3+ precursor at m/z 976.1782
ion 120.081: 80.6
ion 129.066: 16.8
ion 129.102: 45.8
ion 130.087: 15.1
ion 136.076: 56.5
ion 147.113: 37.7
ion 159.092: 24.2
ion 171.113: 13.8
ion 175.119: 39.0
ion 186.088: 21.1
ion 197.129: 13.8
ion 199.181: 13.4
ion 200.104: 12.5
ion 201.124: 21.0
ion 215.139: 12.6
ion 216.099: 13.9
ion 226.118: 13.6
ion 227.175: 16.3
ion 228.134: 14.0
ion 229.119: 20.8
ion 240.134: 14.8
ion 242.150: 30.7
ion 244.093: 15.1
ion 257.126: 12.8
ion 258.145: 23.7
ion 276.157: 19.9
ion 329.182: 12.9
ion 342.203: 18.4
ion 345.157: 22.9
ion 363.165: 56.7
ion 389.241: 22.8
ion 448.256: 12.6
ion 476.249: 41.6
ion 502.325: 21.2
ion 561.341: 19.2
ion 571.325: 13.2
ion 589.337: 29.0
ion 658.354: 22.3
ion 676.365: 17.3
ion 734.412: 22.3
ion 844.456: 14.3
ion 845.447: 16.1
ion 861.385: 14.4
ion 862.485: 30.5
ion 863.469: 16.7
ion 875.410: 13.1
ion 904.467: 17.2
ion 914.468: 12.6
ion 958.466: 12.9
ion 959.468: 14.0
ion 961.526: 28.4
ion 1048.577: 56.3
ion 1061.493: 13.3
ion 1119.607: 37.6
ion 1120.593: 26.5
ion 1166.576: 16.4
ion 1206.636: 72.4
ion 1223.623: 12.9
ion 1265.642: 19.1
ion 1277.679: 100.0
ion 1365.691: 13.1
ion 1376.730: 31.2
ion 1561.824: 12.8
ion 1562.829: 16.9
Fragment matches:
147.11 y1 +K
276.16 y2 +E
389.24 y3 +L
502.33 y4 +L
734.41 y6 +TM
862.49 y7 +Q
961.53 y8 +V
1048.58 y9 +S
1119.61 y10 +A
1206.64 y11 +S
1277.68 y12 +A
1376.73 y13 +V
1561.82 y15 +GQ
363.17 b3 +FSQ
476.25 b4 +I
589.34 b5 +L
676.37 b6 +S
904.47 b8 +LD
1166.58 b10 +FD
1365.69 b12 +QA
129.10 y1-H2O
130.09 y1-NH3
258.15 y2-H2O
844.46 y7-H2O
845.45 y7-NH3
345.16 b3-H2O
571.33 b5-H2O
658.35 b6-H2O
448.26 a4
561.34 a5
129.07 internal AG
171.11 internal VA
186.09 internal GQ
199.18 internal IL-CO
200.10 internal QA
201.12 internal LS
216.10 internal SQ
227.18 internal IL
228.13 internal QV
229.12 internal LD
242.15 internal QI
244.09 internal DQ
257.13 internal QAG
329.18 internal SQI
120.08 imm(F)
1562.83 y15 13C
Match: FSQILSLDFDQAGQVASASVQTMLLEK (confidence 0.90)
PTMs: none
Molecular formula: C129H208N32O43S
Calculated monoisotopic mass: 2925.4794 Da
Precursor error: +11.4 ppm
Bonds covered: 19 of 26
Order not fixed by the main ion series: F1-Q3, L7-D8, F9-D10, Q11-A12, G13-Q14, T22-M23

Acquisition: Digest: trypsin. Acquired with HCD fragmentation.